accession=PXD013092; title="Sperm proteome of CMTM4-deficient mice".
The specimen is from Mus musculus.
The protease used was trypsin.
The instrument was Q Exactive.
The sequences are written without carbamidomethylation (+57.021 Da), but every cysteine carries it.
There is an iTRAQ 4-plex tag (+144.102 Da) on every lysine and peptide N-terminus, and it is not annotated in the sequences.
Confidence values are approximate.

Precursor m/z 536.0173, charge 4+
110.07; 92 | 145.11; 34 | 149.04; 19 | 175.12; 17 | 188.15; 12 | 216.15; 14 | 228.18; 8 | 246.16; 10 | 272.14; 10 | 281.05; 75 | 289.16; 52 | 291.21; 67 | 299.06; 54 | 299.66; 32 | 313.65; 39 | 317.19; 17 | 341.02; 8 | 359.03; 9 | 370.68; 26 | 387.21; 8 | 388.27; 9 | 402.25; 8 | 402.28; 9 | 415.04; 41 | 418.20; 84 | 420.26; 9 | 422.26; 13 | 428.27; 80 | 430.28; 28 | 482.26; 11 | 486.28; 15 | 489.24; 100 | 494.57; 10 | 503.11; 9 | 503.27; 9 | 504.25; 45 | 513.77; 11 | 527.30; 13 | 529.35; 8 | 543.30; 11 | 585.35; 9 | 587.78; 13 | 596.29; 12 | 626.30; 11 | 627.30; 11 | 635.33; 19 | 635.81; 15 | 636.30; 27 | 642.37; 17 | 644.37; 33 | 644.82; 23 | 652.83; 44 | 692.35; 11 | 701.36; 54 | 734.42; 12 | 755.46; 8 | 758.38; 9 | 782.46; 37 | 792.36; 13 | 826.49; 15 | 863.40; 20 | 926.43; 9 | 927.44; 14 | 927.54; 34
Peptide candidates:
1. ASN[Deamidated]AHNPPSDRDKESNI, 0.98
Mods: deamidation on N3
Elemental formula: C82[13C]6H141N27[15N]2O33
Monoisotopic mass: 2140.0389 Da
Precursor error: +0.6 ppm
Intensity explained: 34%
From protein: Monocarboxylate transporter 2 (Slc16a7, O70451)
Location: 468-484
Taxon: Mus musculus
Observed mass: 2140.040 Da
Order not shown by the fragments: S2-N3, P8-D10, R11-D12, K13-I17
Matched peaks: 110.07 -> imm. H, 145.11 -> tag ion, 188.15 -> a1, 216.15 -> b1, 313.65 -> b5^2, 370.68 -> b6^2, 418.20 -> b3, 489.24 -> b4, 503.27 -> y7^2, 626.30 -> b5, 652.83 -> y10^2, 692.35 -> y11-H2O^2, 701.36 -> y11^2, 734.42 -> y5, 758.38 -> y12^2